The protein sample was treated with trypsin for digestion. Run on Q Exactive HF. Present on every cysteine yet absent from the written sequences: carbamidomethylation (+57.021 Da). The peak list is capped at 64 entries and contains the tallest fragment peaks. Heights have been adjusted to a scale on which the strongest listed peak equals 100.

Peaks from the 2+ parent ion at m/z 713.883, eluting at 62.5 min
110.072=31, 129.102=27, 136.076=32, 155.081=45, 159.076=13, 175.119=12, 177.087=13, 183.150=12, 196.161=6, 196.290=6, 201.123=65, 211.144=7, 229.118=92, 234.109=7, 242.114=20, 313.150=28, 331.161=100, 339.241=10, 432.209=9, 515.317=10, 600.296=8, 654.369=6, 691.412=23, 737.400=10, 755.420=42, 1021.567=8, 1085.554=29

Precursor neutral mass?
Take the m/z, subtract 1.00728, multiply what remains by 2, and you get 1425.751 Da.

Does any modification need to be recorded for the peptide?
Yes. Modification list: oxidation on M7.

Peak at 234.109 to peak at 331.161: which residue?
Gap of 97.052 observed, consistent with residue mass 97.053 for proline (P).

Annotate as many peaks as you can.
177.087 is y2+ +SA | 234.109 is y3+ +G | 331.161 is y4+ +P | 432.209 is y5+ +T | 600.296 is y7+ +PA | 1085.554 is y11+ | 229.118 is b2+ +DL | 159.076 is y2-H2O+ | 313.150 is y4-H2O+ | 1021.567 is y11-CH4SO+ | 201.123 is a2+ | 155.081 is internal PG | 183.150 is internal IP-CO | 211.144 is internal IP | 242.114 is internal PGS | 339.241 is internal PLK | 654.369 is internal PLKM[+15.9949]PA

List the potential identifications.
DLIPLKM[+15.9949]PATPGSA
Match probability: 99%
Alternatives: none close

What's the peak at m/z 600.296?
That's y7+ at m/z 600.296, in other words the last 7 residues (PATPGSA), charge 1+.

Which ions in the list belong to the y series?
y2, y3, y4, y5, y7 and y11.

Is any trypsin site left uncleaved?
1 skipped, after K6.